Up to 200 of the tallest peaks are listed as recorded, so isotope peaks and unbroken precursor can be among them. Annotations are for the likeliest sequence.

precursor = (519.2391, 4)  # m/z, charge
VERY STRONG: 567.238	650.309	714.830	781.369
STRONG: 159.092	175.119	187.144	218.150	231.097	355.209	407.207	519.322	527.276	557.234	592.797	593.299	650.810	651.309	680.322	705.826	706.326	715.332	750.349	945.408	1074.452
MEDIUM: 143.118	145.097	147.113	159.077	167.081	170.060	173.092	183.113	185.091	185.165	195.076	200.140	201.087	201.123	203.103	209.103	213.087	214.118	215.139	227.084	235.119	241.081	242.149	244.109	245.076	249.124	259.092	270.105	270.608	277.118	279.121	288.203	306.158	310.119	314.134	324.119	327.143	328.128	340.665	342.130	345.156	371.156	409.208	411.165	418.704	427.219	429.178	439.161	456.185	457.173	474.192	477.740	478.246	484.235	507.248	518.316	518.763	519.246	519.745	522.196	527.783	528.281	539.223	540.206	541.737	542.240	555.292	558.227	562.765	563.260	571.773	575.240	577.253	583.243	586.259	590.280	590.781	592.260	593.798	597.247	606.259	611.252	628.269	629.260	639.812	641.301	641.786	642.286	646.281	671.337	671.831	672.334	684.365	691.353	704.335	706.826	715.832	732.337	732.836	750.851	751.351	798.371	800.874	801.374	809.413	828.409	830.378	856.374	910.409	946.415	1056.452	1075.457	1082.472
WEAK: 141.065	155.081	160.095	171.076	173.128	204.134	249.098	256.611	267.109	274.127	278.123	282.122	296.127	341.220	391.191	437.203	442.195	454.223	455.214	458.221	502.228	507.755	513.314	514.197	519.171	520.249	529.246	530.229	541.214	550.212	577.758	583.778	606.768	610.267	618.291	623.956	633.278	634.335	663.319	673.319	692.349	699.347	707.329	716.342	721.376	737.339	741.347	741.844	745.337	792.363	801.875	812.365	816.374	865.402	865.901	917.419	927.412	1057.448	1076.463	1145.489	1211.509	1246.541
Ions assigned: y1 at 147.113; imm. W at 159.092; imm. W 13C at 160.095; y2-H2O at 200.140; y2-NH3 at 201.123; y2 at 218.150; b2 at 244.109; b3-H2O at 327.143; b3 at 345.156; y3 at 355.209; b4-H2O at 456.185; y8^2 at 477.740; y8^2 13C at 478.246; y9^2 at 527.276; y9^2 13C at 527.783; y9^2 13C2 at 528.281; y5 at 555.292; b5-H2O at 557.234; y10^2 at 592.797; y10^2 13C at 593.299; y10^2 13C2 at 593.798; a6 at 618.291; b6-H2O at 628.269; y11-H2O^2 at 641.301; b6 at 646.281; y11^2 at 650.309; y11^2 13C at 650.810; y11^2 13C2 at 651.309; y12-H2O^2 at 705.826; y12-H2O^2 13C at 706.326; y12-H2O^2 13C2 at 706.826; y12-H2O^2 13C3 at 707.329; y12^2 at 714.830; y12^2 13C at 715.332; y12^2 13C2 at 715.832; y13-H2O^2 at 741.347; y13-H2O^2 13C at 741.844; y13^2 at 750.349; y13^2 13C at 750.851; y13^2 13C2 at 751.351; y14-NH3^2 at 792.363; y7 at 798.371; y14^2 at 800.874; y14^2 13C at 801.374; y14^2 13C2 at 801.875; y15^2 at 865.402; y15^2 13C at 865.901
Sequence: WGTETAEDMVRNEAEHAK [99%]
Mods: none
Monoisotopic mass: 2072.9222 Da
Mass error: +2.5 ppm
Matched intensity: 38%
Bonds covered: 14 of 17
Measured neutral mass: 2072.927 Da
Specificity: one end was not made by the enzyme
Order not fixed by the main ion series: W1-G2, N12-E13, A14-E15

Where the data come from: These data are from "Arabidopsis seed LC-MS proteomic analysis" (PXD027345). Organism of origin: Arabidopsis thaliana. The sample: strain: Columbia-0; material: germinating seeds; genotype: wild type; extract: total protein, chloroform/methanol precipitation, tryptic digest. Enzyme used for proteolysis: trypsin. The instrument in this experiment was Q Exactive HF; ions were fragmented by HCD.